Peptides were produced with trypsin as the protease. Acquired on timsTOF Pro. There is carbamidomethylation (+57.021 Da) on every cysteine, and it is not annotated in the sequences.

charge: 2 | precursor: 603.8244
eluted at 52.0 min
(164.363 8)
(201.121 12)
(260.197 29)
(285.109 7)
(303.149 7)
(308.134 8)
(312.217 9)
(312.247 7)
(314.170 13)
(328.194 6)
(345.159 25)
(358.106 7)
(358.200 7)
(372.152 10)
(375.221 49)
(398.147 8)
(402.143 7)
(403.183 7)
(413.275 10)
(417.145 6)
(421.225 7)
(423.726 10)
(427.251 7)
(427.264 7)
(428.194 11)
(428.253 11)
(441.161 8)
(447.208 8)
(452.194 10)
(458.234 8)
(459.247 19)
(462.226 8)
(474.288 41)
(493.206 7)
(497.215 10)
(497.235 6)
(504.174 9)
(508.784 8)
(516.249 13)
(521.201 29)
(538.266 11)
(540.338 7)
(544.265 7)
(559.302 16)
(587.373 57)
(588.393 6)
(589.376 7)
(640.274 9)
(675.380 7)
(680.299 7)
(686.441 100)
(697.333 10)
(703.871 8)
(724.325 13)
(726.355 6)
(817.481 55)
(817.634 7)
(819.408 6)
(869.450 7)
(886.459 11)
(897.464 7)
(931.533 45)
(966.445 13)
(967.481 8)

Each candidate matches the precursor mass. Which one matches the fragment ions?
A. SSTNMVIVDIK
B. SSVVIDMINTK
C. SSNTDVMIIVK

A, peptide SSTNMVIVDIK. b and y ions matched in the spectrum: 8 for A, 0 for B and 1 for C.

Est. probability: 99%
Marked peaks: y2 260.197; int NMV 345.159; y3-NH3 358.200; b4-H2O 372.152; y3 375.221; int VIVD 427.251; y4 474.288; a5 493.206; b5-NH3 504.174; b5 521.201; y5 587.373; y6 686.441; y7 817.481; y8 931.533